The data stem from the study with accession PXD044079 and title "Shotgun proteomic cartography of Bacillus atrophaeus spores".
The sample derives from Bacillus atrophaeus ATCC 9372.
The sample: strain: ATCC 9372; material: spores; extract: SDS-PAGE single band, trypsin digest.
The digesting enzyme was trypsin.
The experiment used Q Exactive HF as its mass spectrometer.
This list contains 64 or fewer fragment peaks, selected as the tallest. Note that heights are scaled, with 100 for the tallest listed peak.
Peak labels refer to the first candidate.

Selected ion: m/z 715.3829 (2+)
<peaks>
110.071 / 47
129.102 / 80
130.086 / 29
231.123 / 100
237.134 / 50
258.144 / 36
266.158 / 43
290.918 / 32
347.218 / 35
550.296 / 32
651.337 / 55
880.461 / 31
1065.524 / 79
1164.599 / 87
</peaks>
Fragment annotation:
550.296  y4
1065.524  y9
1164.599  y10 +V
651.337  y11++ +H
266.158  b2 +KH
880.461  b8
129.102  y1-H2O
130.086  y1-NH3
258.144  y2-NH3
347.218  b3-H2O
237.134  internal-HV
110.071  imm. H
Call: KHVEAMLAFQQK
Chance of being right: 0.90
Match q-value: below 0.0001 | Organism: Bacillus atrophaeus | Measured neutral mass: 1428.751 Da